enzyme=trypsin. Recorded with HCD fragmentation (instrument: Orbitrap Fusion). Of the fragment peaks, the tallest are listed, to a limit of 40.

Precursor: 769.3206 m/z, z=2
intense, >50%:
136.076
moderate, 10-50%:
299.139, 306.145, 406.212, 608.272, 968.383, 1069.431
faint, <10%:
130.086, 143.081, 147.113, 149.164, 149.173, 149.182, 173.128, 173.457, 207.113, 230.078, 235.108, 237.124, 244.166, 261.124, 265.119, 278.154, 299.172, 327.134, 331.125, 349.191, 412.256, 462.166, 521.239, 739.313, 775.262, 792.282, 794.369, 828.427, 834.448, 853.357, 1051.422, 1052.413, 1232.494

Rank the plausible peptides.
AAYYTDNMSDGAMK
Reliability: 0.99

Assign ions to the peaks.
147.113	y1
278.154	y2
349.191	y3
406.212	y4
521.239	y5
608.272	y6
739.313	y7
853.357	y8
968.383	y9
1069.431	y10
1232.494	y11
143.081	b2
306.145	b3
130.086	y1-NH3
261.124	y2-NH3
1051.422	y10-H2O
1052.413	y10-NH3
207.113	internal AY-CO
230.078	internal DN
235.108	internal AY
237.124	internal YT-CO
265.119	internal YT
299.139	internal YY-CO
327.134	internal YY
331.125	internal TDN
462.166	internal TDNM
136.076	Imm-Y

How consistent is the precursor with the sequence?
That is an error of +2.7 ppm, since the calculated m/z is 769.3185.

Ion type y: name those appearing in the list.
y1, y2, y3, y4, y5, y6, y7, y8, y9, y10 and y11.

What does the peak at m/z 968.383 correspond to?
The ion at m/z 968.383 is y9, corresponding to the last 9 residues (DNMSDGAMK), charge 1+.